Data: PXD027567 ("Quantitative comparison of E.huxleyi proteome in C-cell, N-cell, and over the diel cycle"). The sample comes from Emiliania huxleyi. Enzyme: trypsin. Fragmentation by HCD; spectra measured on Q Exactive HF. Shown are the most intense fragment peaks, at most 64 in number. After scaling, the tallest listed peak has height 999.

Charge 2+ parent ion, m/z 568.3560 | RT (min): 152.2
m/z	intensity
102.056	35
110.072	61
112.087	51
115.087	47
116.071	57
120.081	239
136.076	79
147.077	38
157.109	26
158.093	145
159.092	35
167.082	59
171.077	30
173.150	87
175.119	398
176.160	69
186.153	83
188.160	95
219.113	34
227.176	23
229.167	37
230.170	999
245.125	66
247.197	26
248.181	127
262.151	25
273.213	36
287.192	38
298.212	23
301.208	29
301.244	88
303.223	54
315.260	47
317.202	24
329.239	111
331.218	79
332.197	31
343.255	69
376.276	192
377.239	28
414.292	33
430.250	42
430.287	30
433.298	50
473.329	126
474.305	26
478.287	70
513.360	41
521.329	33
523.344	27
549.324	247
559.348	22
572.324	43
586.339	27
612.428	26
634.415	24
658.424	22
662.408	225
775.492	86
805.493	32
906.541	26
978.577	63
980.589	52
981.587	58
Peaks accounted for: [(112.087, "imm R-NH3"), (120.081, "imm F"), (157.109, "y1-H2O+"), (158.093, "y1-NH3+"), (175.119, "y1+"), (230.170, "intact tag"), (245.125, "y2-NH3+"), (262.151, "y2+"), (298.212, "ALL internal"), (303.223, "a1+"), (331.218, "b1+"), (332.197, "FAL internal"), (474.305, "y4+"), (478.287, "b2+"), (521.329, "a3+"), (549.324, "b3+"), (559.348, "precursor-H2O++"), (634.415, "a4+"), (658.424, "y6+"), (662.408, "b4+"), (775.492, "b5+"), (805.493, "y7+")]
Best match: (tmt)-TFALLVSR - 0.99
PTMs: a TMT 6/10/11-plex tag on the N-terminus; Molecular formula: C50[13C]4H91N12[15N]O13; Error: +0.9 ppm; Cleavages seen: 7 of 7; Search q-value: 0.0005; Source protein: Suppressor of forked domain-containing protein (EMIHUDRAFT_231147, R1DAL6); Residues: 2-9; Organism: Emiliania huxleyi; Measured neutral mass: 1134.697 Da; Residues whose order the peaks leave open: none